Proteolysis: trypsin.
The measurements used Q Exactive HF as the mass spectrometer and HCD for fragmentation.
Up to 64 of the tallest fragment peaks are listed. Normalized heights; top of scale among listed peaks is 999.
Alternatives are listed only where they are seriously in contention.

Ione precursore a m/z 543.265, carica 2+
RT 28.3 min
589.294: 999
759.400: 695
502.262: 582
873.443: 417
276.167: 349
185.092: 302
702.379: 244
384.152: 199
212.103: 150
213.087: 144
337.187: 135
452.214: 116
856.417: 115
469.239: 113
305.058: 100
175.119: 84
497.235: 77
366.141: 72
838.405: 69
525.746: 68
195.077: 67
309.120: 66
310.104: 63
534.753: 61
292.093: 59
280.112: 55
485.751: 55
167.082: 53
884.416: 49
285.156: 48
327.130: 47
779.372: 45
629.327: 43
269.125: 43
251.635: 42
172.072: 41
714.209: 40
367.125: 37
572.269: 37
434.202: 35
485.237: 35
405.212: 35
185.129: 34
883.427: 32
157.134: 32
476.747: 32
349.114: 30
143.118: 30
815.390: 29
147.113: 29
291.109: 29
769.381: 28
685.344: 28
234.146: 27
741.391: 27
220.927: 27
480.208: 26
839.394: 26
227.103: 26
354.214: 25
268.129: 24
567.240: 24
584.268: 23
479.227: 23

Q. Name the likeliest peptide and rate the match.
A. DPNGLSPETR (confident)

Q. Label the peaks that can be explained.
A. 175.12 (y1); 276.17 (y2); 405.21 (y3); 502.26 (y4); 589.29 (y5); 702.38 (y6); 759.40 (y7); 873.44 (y8); 485.75 (y9²⁺); 213.09 (b2); 327.13 (b3); 384.15 (b4); 497.24 (b5); 584.27 (b6); 485.24 (y4-NH3); 572.27 (y5-NH3); 741.39 (y7-H2O); 856.42 (y8-NH3); 476.75 (y9-H2O²⁺); 195.08 (b2-H2O); 309.12 (b3-H2O); 310.10 (b3-NH3); 366.14 (b4-H2O); 367.13 (b4-NH3); 479.23 (b5-H2O); 480.21 (b5-NH3); 567.24 (b6-NH3); 185.09 (a2); 469.24 (a5); 534.75 (p-NH3²⁺); 172.07 (int NG); 212.10 (int PN); 227.10 (int PE); 269.13 (int PNG); 285.16 (int NGL)

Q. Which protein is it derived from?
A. Retinol-binding protein 4 (Rbp4, Q00724), residues 158 to 167.

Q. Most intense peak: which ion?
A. The ion y5 accounts for m/z 589.294: the last 5 residues (SPETR), charge 1+.

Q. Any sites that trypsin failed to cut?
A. No, none.